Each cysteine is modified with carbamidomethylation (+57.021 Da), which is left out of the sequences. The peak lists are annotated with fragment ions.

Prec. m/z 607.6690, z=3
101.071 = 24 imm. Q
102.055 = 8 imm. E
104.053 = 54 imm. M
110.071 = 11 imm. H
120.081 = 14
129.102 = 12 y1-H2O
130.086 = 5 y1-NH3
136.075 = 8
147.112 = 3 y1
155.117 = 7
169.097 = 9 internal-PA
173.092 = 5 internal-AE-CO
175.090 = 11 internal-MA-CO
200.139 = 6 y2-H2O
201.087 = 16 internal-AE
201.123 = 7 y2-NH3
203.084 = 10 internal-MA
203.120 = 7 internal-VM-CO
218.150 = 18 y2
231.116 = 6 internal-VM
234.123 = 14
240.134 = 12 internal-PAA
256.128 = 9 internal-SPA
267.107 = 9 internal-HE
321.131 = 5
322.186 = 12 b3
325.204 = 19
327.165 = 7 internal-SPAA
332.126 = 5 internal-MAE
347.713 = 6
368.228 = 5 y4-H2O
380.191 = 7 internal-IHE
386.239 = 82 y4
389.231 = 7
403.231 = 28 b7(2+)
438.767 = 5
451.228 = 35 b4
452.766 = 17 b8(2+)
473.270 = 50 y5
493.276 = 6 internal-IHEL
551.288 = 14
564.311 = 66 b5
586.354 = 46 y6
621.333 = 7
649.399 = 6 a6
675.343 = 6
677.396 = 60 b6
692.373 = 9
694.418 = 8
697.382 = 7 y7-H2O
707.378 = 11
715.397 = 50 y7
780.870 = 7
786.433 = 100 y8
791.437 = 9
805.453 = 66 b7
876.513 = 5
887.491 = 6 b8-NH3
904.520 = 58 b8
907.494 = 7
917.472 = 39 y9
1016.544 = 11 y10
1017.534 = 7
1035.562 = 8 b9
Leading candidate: AIHELIQVMAELSPAAK [0.99]
Molecular formula: C81H137N21O24S | Monoisotopic mass: 1819.9866 Da | Bond coverage: 13 of 16 | Precursor neutral mass: 1819.985 Da | Stretches of unproven order: A1-H3, P14-A15

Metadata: Taxonomy: Homo sapiens. The digesting enzyme was trypsin. Fragment ions were generated by HCD.